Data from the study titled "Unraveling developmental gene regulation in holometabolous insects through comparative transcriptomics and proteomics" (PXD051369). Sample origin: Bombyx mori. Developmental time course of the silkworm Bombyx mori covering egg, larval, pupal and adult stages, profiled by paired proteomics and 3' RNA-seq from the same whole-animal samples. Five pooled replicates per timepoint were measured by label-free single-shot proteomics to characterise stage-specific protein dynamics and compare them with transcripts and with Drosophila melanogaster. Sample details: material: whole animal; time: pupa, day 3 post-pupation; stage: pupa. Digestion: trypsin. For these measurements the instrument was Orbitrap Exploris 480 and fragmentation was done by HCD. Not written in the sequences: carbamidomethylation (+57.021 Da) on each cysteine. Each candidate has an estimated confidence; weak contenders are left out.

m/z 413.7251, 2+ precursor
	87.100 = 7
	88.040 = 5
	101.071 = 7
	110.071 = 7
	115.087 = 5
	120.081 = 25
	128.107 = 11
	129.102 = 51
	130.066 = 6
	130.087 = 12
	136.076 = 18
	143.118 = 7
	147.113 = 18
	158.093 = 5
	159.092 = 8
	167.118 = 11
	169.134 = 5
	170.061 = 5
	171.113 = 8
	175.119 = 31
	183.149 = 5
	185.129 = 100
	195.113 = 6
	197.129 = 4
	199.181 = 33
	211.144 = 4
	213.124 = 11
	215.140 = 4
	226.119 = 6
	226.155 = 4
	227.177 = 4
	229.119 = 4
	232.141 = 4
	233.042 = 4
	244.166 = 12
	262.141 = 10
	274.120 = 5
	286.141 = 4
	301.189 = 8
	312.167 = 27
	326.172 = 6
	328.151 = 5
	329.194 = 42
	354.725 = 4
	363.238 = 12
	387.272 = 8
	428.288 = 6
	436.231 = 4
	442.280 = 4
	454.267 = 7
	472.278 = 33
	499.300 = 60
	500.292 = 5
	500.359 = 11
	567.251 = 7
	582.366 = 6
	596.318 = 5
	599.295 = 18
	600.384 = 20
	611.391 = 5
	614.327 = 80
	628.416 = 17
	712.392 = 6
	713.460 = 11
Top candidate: (+42.01)-GLDGLPGR
ID confidence: tentative
Other candidates: (+42.01)-GIDGLPGR [tentative]
Observed mass: 825.436 Da
Peak identities for the leading candidate: 175.119 (y1), 232.141 (y2), 329.194 (y3), 442.280 (y4), 499.300 (y5), 614.327 (y6), 213.124 (b2), 328.151 (b3), 158.093 (y1-NH3), 312.167 (y3-NH3), 596.318 (y6-H2O), 195.113 (b2-H2O), 185.129 (a2), 143.118 (internal GL-CO), 171.113 (internal GL), 183.149 (internal LP-CO), 211.144 (internal LP), 229.119 (internal LD), 286.141 (internal LDG), 88.040 (imm(D))